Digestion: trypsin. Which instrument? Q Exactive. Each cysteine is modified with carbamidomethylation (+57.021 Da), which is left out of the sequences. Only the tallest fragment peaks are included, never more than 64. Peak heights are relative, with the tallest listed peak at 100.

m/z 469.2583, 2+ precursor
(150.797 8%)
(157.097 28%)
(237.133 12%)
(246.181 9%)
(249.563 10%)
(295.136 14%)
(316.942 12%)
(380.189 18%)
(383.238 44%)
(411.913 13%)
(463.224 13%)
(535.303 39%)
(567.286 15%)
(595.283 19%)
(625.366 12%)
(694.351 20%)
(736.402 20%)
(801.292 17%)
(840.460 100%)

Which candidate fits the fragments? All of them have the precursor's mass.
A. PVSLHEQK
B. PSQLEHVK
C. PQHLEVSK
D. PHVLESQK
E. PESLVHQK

Answer: B
The counts of b and y ions that match are 1 for A, 4 for B, 1 for C, 1 for D and 1 for E.

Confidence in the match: 99%
Annotation:
246.181	y2 +VK
383.238	y3 +H
625.366	y5 +LE
840.460	y7 +SQ
736.402	y6-NH3
295.136	b3-H2O
157.097	a2
237.133	internal-HV